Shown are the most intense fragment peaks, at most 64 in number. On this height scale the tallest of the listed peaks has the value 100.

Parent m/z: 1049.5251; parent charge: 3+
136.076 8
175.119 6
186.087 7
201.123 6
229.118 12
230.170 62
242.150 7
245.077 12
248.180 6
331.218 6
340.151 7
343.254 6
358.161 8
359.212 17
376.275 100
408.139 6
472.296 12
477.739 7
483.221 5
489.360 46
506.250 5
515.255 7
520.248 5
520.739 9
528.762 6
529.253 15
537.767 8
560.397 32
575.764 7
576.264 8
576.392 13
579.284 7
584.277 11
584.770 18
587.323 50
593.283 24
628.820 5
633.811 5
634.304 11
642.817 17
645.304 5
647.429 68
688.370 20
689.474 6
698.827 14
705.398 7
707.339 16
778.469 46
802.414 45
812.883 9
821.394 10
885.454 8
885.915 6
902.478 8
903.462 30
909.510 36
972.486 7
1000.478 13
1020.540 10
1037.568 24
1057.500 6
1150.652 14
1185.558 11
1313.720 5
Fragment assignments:
136.076  immonium Y
186.087  internal GQ
201.123  internal ID-28
229.118  internal ID
230.170  whole tag
242.150  internal LQ
245.077  internal DE
331.218  a(1)
340.151  internal ELD-18
358.161  internal ELD
359.212  b(1)
376.275  y(1)
408.139  internal DEY
472.296  b(2)
489.360  y(2)
560.397  y(3)
587.323  b(3)
647.429  y(4)
688.370  b(4)
778.469  y(5)
802.414  b(5)
885.454  b(6)-64
909.510  y(6)
1020.540  y(7)-17
1037.568  y(7)
1150.652  y(8)
1313.720  y(9)
Ranking:
1. (tmt)-EIDTNM(ox)NGQVELDEYLQMMSAIK(tmt) (confidence 99%)
PTMs: a TMT 6/10/11-plex tag on the N-terminus, oxidation on M6 and a TMT 6/10/11-plex tag on K23 | Chemical formula: C128[13C]8H222N30[15N]2O46S3 | Calculated mass: 3145.5387 Da | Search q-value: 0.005 | From protein: Glycerol-3-phosphate dehydrogenase (Gpo1, Q7K569) | Protein's organism: Drosophila melanogaster

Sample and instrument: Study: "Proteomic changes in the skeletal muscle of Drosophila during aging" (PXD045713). The sample was obtained from Drosophila melanogaster. Proteins were subjected to digestion with trypsin. Which instrument and fragmentation? Orbitrap Fusion and HCD.